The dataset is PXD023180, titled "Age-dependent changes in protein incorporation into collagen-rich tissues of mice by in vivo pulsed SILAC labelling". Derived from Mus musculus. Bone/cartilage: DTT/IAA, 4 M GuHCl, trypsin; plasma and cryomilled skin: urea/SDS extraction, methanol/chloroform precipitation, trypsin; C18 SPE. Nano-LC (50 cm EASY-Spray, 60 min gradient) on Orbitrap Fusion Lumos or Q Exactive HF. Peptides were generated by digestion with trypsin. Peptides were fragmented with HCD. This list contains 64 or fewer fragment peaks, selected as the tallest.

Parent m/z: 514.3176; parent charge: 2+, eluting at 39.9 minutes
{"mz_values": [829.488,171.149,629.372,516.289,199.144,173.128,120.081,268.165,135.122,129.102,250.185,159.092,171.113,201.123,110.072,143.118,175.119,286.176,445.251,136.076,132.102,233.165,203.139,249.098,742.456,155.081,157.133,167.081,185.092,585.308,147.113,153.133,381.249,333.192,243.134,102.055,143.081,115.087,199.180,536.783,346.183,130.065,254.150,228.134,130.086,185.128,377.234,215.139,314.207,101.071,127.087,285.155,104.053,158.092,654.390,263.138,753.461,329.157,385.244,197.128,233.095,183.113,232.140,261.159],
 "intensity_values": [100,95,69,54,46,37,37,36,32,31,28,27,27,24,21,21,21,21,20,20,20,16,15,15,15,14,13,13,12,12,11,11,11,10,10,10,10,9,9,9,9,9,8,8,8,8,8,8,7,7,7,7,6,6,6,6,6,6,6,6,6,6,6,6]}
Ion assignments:
y1 +R: 175.119
y2 +G: 232.140
y3 +N: 346.183
y4 +V: 445.251
y5 +A: 516.289
y6 +I: 629.372
y7 +I: 742.456
y8 +S: 829.488
b2 +VV: 199.144
b3 +S: 286.176
y1-NH3: 158.092
y3-NH3: 329.157
b3-H2O: 268.165
b4-H2O: 381.249
a2: 171.149
AV-CO internal: 143.118
IA-CO internal: 157.133
AV internal: 171.113
SI-CO internal: 173.128
SI-H2O internal: 183.113
IA internal: 185.128
SI internal: 201.123
AVN internal: 285.155
SII internal: 314.207
SIIA internal: 385.244
Sequence: VVSIIAVNGR
P(correct): 99%
Modified residues: none
Bonds covered: 8 of 9
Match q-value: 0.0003
Protein match: Fibronectin (Fn1, P11276)
Species: Mus musculus
Cleavage: one end was not made by the enzyme
Residues whose order the peaks leave open: none